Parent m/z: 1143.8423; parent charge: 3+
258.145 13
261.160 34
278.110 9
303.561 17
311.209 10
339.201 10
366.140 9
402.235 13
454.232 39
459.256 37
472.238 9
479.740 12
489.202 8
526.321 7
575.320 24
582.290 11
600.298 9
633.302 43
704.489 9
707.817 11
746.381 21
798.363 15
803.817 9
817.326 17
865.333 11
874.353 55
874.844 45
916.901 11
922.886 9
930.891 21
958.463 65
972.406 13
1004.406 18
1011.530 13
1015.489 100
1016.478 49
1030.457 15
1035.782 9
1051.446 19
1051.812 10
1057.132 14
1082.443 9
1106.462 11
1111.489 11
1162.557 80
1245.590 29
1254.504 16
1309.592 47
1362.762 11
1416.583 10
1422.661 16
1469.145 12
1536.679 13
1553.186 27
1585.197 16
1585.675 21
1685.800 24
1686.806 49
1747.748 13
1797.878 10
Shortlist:
- LFPAGLDQTDM(ox)HGDSEYNIM(ox)FGPDIC(pam)GPGTK - 0.90
Mods: oxidation on M11, oxidation on M20 and propionamide on C26
Chemical formula: C148H221N37O51S3
Monoisotopic mass: 3428.4999 Da
Precursor mass error: +1.5 ppm
Share of listed intensity explained: 46%
Species: Bos taurus
Annotated peaks:
261.160  b(2)+
339.201  internal-PAGL
402.235  y(4)+
454.232  internal-PAGLD
459.256  y(5)+
479.740  y(9)++
582.290  internal-PAGLDQ
633.302  y(6)+
746.381  y(7)+
958.463  y(9)+
1015.489  y(10)+
1162.557  y(11)+
1245.590  y(12)-CH4SO+
1309.592  y(12)+
1422.661  y(13)+
1553.186  y(29)-CH4SO++
1585.197  y(29)++

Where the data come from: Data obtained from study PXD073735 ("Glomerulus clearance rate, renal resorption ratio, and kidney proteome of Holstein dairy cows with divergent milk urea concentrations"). The sample analysed here came from Bos taurus. Sample details: strain: German Holstein; material: kidney cortex and medulla; medium: total mixed ration, 15% crude protein. Protease: trypsin. Which instrument? Q Exactive HF.